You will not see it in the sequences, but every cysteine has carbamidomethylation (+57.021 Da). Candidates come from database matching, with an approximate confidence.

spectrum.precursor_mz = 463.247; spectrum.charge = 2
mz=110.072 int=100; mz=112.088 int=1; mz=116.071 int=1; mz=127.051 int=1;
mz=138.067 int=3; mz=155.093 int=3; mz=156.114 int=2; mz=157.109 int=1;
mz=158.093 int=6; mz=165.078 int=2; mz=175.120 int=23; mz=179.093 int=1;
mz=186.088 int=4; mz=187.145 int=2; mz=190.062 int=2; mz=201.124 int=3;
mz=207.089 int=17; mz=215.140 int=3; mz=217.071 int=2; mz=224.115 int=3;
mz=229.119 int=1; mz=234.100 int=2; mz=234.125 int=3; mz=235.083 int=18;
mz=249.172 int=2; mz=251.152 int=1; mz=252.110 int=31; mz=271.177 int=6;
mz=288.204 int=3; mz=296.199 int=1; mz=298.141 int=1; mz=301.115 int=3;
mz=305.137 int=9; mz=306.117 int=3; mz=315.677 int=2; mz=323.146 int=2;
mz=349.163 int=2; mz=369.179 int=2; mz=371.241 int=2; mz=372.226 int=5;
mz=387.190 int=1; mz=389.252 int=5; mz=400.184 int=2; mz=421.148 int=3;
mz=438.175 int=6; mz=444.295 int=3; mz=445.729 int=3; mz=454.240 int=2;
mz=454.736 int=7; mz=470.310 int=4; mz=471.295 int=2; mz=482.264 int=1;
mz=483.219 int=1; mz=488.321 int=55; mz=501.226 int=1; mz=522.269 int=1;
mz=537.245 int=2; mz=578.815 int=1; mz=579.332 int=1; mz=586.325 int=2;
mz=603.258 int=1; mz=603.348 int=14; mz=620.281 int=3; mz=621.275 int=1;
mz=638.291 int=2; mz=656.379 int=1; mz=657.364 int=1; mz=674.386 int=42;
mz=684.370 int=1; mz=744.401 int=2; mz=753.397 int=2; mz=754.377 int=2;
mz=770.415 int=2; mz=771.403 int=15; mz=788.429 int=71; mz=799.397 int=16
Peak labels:
immonium H: 110.07
immonium R-NH3: 112.09
y1-H2O: 157.11
y1-NH3: 158.09
y1: 175.12
int NA: 186.09
int TL-CO: 187.15
int VT: 201.12
int TL: 215.14
a2: 224.12
b2-H2O: 234.10
b2-NH3: 235.08
b2: 252.11
y2-NH3: 271.18
y2: 288.20
int NAD: 301.12
b3-H2O: 305.14
b3: 323.15
y3-H2O: 371.24
y3-NH3: 372.23
int ADVT: 387.19
y3: 389.25
int NADV: 400.18
b4-NH3: 421.15
b4: 438.18
p-H2O++: 454.24
p-NH3++: 454.74
y4-H2O: 470.31
y4-NH3: 471.30
y4: 488.32
b5: 537.25
y5-NH3: 586.33
y5: 603.35
b6-H2O: 620.28
b6: 638.29
y6-H2O: 656.38
y6-NH3: 657.36
y6: 674.39
y7-H2O: 770.42
y7-NH3: 771.40
y7: 788.43
Interpretation: HNADVTLR
P(correct): 99%
Molecular formula: C38H64N14O13
Monoisotopic mass: 924.4777 Da
Intensity explained: 84%
Protein: Developmentally-regulated GTP-binding protein 1 (DRG1, Q9Y295)
Precursor neutral mass: 924.479 Da

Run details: Sample from Homo sapiens. Fragmentation was done with HCD.